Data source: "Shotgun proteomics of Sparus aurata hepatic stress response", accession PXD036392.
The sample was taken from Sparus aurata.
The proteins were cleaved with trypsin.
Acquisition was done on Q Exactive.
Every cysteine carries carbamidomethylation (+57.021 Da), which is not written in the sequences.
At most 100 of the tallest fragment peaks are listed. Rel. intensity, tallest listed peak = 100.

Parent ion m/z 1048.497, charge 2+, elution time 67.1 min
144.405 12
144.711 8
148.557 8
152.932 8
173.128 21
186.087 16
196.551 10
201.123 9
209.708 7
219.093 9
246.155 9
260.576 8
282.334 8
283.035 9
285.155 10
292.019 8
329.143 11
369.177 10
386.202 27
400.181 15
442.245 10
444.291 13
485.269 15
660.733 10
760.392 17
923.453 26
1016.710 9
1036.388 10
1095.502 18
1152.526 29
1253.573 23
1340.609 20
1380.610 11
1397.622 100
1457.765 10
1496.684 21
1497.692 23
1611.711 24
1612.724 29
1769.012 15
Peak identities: 246.155 (y2), 444.291 (y4), 760.392 (y7), 923.453 (y8), 1095.502 (y10), 1152.526 (y11), 1253.573 (y12), 1340.609 (y13), 1397.622 (y14), 1496.684 (y15), 1611.711 (y16), 201.123 (b2), 386.202 (b4), 485.269 (b5), 1380.610 (y14-NH3), 369.177 (b4-NH3), 173.128 (a2), 186.087 (internal AN), 285.155 (internal VAN), 329.143 (internal NVD), 400.181 (internal ANVD), 1497.692 (y15 iso1), 1612.724 (y16 iso1)
Proposed sequence: TVANVDVGSTGGDYSNDVVAR
Est. probability: 99%
Could also be: none
PTMs: none; Chemical formula: C86H138N26O35; Theoretical neutral mass: 2094.9818 Da; Matched intensity: 76%; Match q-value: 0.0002; Protein match: Lysozyme g (LOC115585860, A0A671VMJ6); Residues: 193-213; Protein's organism: Sparus aurata